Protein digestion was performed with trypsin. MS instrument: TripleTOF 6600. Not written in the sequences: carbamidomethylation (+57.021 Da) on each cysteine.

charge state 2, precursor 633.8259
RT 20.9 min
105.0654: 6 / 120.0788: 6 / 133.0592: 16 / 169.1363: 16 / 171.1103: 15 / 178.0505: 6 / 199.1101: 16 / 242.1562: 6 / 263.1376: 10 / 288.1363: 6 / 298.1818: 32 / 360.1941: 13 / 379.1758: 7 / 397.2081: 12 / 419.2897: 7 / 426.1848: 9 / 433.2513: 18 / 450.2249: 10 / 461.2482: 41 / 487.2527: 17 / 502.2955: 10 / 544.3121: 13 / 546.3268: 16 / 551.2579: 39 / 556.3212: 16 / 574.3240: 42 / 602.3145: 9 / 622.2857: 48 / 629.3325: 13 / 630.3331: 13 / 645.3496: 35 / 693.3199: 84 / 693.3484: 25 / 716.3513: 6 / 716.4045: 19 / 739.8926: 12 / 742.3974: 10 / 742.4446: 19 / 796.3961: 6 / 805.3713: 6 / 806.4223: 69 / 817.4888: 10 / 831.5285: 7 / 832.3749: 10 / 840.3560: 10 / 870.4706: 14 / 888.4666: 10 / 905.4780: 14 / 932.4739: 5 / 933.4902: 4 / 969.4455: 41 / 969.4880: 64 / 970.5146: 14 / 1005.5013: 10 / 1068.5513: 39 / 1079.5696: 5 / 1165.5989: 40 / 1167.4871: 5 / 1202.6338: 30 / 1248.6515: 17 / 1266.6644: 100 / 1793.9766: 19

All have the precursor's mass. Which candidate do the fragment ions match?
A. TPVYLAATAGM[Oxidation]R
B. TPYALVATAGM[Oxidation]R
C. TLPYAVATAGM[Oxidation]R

A

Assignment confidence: confident
Annotation:
171.1103,a2
199.1101,b2
263.1376,int. VY
298.1818,b3
360.1941,int. PVY
379.1758,y3
433.2513,a4
450.2249,y4
461.2482,b4
544.3121,int. PVYLA
546.3268,a5
551.2579,y5
556.3212,b5-H2O
574.3240,b5
622.2857,y6
629.3325,y7-CH4SO
645.3496,b6
693.3484,y7
716.4045,b7
806.4223,y8
870.4706,b9-H2O
888.4666,b9
905.4780,y9-CH4SO
969.4880,y9
1068.5513,y10
1165.5989,y11
1266.6644,p